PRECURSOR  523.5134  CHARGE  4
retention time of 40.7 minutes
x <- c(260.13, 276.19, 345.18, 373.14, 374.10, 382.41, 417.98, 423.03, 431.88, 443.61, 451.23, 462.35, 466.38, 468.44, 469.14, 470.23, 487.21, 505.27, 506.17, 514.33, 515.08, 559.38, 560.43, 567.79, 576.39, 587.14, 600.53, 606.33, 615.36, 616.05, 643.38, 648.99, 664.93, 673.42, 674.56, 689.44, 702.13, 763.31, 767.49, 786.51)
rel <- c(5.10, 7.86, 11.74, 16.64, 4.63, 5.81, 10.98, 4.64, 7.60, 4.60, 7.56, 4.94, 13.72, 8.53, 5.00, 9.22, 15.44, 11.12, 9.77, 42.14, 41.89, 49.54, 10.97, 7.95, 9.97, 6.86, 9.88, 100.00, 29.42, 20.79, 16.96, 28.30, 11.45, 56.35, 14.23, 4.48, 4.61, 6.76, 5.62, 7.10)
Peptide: FQDRSEVGMTHNILTNTK [0.90]
Mass error: +1.4 ppm | Share of listed intensity explained: 35% | Bond coverage: 5 of 17 | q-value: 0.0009 | Order not shown by the fragments: F1-Q2, D3-E6, M9-N12, I13-K18
Peak identities: 276.19 -> b2, 345.18 -> y3-NH3 or y6^2, 373.14 -> b3-H2O, 382.41 -> b6^2, 431.88 -> b7^2, 468.44 -> b12^3, 559.38 -> y5-NH3, 560.43 -> y5-NH3 isotope, 576.39 -> y5 or b10^2, 587.14 -> y10^2, 615.36 -> y11^2 or b16^3, 648.99 -> y17^3 or b17^3, 664.93 -> y12^2, 689.44 -> y6, 702.13 -> b12^2, 763.31 -> b6, 786.51 -> y7-NH3

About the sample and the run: The biological material was derived from Magallana gigas. Sample details: material: gill mitochondria. Peptides were generated by digestion with trypsin. The fragments were produced by CID. Low-resolution MS/MS; allow 0.5 m/z on fragment masses.